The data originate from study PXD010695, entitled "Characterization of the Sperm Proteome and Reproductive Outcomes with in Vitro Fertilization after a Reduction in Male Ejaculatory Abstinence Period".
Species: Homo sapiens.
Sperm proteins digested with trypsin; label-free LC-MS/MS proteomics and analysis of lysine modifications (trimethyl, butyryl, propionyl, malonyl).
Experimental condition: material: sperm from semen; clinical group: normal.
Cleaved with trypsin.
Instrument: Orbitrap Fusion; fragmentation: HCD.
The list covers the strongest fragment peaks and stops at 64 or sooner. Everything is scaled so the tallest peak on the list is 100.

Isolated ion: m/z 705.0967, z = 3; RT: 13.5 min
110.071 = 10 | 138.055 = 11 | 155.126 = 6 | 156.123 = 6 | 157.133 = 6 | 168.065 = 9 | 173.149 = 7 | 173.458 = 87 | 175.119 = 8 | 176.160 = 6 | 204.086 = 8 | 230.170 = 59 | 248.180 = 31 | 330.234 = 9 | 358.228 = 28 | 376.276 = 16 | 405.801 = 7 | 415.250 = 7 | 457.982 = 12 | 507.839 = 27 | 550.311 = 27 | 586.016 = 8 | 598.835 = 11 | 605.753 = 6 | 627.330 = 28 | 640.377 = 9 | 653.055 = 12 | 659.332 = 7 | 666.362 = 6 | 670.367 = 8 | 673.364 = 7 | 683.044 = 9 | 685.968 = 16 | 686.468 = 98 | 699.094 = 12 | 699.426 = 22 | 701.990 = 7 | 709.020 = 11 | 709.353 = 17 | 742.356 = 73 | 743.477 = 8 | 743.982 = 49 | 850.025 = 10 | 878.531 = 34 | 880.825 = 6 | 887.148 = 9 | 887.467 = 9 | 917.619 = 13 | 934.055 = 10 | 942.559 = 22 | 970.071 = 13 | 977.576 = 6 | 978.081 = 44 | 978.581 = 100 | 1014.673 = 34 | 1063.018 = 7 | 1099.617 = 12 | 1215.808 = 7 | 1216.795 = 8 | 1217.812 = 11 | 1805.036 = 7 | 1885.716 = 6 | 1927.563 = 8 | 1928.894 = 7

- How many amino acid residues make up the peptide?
  11 residues.

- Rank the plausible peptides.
  [TMT6plex]-QGPDDK[TMT6plex]PPSK[TMT6plex]K[TMT6plex]
Estimated probability: 0.99

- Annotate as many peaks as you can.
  {"cleaved tag": 230.170, "a1": 330.234, "b1": 358.228, "y1": 376.276, "b2": 415.250, "y5^2": 507.839, "b6^2": 550.311, "b7^2": 598.835, "b4": 627.330, "y6^2": 686.468, "p-H2O^3": 699.094, "p-NH3^3": 699.426, "b5": 742.356, "y7^2": 743.982, "y9^2": 850.025, "y10^2": 878.531, "y4": 917.619, "y5": 1014.673, "b6": 1099.617}